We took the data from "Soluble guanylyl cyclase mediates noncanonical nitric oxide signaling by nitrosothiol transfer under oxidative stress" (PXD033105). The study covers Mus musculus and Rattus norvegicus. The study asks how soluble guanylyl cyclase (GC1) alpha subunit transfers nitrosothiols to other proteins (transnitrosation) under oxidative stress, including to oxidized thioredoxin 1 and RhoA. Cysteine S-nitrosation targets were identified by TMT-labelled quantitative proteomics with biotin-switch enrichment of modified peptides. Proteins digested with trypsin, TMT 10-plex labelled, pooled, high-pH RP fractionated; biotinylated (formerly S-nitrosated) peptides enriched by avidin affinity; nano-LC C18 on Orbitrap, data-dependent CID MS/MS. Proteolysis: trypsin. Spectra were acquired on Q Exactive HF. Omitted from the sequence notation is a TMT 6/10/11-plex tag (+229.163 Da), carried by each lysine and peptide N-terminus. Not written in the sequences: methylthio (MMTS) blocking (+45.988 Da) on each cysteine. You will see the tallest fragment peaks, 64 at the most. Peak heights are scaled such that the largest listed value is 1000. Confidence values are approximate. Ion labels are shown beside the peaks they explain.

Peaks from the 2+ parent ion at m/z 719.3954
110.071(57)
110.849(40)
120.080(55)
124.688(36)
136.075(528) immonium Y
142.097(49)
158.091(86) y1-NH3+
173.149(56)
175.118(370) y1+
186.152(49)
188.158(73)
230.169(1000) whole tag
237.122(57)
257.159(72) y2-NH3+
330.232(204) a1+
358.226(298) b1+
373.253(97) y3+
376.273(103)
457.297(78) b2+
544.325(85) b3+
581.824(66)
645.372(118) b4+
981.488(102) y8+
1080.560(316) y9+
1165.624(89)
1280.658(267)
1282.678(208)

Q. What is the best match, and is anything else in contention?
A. QVSTYQEVVR (near certain)

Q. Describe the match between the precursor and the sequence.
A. The error is -4.4 ppm, given a calculated m/z of 719.3986.